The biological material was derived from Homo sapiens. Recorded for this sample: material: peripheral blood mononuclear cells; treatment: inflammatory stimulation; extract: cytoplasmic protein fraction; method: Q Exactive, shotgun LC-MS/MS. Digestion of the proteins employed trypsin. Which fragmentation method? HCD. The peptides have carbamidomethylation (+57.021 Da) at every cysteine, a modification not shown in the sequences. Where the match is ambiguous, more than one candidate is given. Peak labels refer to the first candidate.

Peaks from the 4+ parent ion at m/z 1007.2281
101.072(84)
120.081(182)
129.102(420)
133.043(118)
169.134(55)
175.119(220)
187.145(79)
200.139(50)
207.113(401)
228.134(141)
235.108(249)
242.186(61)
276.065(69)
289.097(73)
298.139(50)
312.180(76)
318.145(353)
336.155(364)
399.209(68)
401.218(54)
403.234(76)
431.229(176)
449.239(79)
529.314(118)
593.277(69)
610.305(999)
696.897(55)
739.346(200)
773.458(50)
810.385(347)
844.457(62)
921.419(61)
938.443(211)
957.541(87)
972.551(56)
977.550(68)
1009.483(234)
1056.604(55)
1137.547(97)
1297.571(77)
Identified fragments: [(101.072, "imm. Q"), (120.081, "imm. F"), (133.043, "imm. C(cam)"), (175.119, "y1"), (200.139, "internal VQ-CO"), (207.113, "a2"), (228.134, "internal VQ"), (235.108, "b2"), (242.186, "internal IK"), (276.065, "internal DC"), (289.097, "internal CQ"), (298.139, "internal AEP"), (312.180, "y2"), (318.145, "b3-H2O"), (336.155, "b3"), (399.209, "y3"), (401.218, "internal PVGF"), (431.229, "b4-H2O"), (449.239, "b4"), (529.314, "internal PVGFK"), (593.277, "y5-NH3"), (610.305, "y5"), (739.346, "y6"), (773.458, "b7"), (810.385, "y7"), (921.419, "y8-NH3"), (938.443, "y8"), (972.551, "b18-NH3++"), (977.550, "b9"), (1009.483, "y9"), (1137.547, "y10"), (1297.571, "y11")]
Putative peptide: SFTIKPVGFKDSLIVQVTFDCDCACQAQAEPNSHR
ID confidence: strong
Modified residues: only the fixed ones; Elemental formula: C173H269N49O56S3; Precursor mass error: -0.9 ppm; Explained intensity: 86%; Backbone bonds with an ion: 15 of 34; Protein match: Integrin beta-3 (ITGB3, P05106); Measured neutral mass: 4024.883 Da; Order not shown by the fragments: S1-F2, K5-V7, G8-F9, K10-A24, P31-N32